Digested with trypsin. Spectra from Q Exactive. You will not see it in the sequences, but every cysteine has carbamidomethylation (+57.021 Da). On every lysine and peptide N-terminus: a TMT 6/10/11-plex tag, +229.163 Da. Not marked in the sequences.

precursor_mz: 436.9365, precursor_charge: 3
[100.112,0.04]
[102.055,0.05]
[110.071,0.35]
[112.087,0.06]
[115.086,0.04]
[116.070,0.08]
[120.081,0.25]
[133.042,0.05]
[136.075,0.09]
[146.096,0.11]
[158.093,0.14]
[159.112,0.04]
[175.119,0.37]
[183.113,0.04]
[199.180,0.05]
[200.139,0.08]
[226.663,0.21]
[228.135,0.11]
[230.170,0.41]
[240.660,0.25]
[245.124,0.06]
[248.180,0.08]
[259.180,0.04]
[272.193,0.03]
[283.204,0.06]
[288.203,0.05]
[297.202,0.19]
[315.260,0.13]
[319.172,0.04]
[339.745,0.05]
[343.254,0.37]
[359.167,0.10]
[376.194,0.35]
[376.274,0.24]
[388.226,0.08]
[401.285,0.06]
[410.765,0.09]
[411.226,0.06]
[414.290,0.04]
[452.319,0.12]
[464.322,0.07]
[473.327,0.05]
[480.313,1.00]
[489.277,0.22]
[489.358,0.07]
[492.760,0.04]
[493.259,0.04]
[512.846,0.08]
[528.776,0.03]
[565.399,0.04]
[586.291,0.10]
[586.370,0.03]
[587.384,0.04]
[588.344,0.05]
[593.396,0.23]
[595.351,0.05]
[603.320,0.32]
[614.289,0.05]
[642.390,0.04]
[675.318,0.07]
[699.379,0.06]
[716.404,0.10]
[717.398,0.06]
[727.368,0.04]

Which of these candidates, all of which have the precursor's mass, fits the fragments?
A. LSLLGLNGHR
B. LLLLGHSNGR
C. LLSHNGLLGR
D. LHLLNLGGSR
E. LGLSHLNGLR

Result: D, LHLLNLGGSR. Matched ions (b and y): 2 for A, 2 for B, 2 for C, 12 for D and 3 for E.

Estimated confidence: secure
Assignments: 175.119 [y1] | 319.172 [y3] | 376.194 [y4] | 489.277 [y5] | 603.320 [y6] | 716.404 [y7] | 343.254 [b1] | 480.313 [b2] | 240.660 [b2++] | 593.396 [b3] | 297.202 [b3++] | 410.765 [b5++] | 158.093 [y1-NH3] | 245.124 [y2-NH3] | 359.167 [y4-NH3] | 586.291 [y6-NH3] | 699.379 [y7-NH3] | 315.260 [a1] | 452.319 [a2] | 565.399 [a3] | 200.139 [int(LN-CO)] | 228.135 [int(LN)] | 110.071 [imm(H)] | 112.087 [imm(R-NH3)] | 230.170 [cleaved tag]